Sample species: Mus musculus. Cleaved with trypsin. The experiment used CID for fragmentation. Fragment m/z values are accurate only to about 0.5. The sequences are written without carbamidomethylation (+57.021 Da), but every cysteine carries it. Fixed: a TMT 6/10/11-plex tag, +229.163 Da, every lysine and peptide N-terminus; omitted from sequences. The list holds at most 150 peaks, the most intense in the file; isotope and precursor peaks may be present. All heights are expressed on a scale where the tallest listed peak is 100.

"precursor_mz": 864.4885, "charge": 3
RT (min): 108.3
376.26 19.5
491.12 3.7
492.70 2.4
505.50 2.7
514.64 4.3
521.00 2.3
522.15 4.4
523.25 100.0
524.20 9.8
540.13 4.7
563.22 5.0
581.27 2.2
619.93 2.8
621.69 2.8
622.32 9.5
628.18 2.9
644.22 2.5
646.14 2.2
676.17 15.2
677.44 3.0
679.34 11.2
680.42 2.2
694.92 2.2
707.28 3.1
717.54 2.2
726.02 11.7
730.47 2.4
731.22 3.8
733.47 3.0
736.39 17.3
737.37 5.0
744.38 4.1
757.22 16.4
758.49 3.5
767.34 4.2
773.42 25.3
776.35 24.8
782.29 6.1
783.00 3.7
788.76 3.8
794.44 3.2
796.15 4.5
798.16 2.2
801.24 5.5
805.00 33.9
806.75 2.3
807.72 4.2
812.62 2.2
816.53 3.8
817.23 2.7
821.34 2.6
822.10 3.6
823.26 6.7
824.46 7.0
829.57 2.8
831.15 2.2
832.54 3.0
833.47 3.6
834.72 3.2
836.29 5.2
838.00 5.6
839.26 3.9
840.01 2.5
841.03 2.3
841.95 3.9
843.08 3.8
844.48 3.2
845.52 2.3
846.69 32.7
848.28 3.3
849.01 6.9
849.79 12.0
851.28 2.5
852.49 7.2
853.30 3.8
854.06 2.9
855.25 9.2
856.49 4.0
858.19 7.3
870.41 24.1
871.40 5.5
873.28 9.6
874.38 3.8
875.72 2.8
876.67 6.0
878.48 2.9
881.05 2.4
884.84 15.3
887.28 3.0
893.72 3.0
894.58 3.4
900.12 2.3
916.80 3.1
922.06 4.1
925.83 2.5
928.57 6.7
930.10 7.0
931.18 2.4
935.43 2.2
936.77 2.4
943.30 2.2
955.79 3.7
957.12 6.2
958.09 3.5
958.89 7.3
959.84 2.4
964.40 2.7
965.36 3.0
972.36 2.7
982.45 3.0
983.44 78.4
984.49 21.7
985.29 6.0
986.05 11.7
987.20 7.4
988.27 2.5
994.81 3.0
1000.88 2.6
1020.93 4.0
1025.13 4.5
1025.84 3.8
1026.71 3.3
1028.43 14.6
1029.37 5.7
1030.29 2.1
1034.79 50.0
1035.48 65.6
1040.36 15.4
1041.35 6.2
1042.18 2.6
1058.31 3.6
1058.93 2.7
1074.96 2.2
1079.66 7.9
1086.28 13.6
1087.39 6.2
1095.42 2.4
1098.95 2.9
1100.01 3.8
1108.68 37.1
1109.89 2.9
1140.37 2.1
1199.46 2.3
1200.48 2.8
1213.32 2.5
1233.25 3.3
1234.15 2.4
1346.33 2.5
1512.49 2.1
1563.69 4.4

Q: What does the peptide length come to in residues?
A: Residues: 19.

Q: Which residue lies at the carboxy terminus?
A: The residue is lysine (K).

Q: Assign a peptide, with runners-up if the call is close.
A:
#1 WEVLIIGPPDTLYEGGVFK [secure]

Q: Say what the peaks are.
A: [(376.26, "y1+"), (523.25, "y2+"), (524.20, "y2+ isotope"), (622.32, "y3+"), (644.22, "b3+"), (679.34, "y4+"), (680.42, "y4+ isotope"), (726.02, "b11++"), (736.39, "y5+"), (737.37, "y5+ isotope"), (757.22, "b4+"), (773.42, "b12-H2O++"), (776.35, "y12++"), (805.00, "y13++"), (870.41, "b5+"), (871.40, "b5+ isotope"), (983.44, "b6+"), (984.49, "b6+ isotope"), (1028.43, "y7+"), (1029.37, "y7+ isotope"), (1035.48, "b17++"), (1108.68, "b18++"), (1563.69, "b12+")]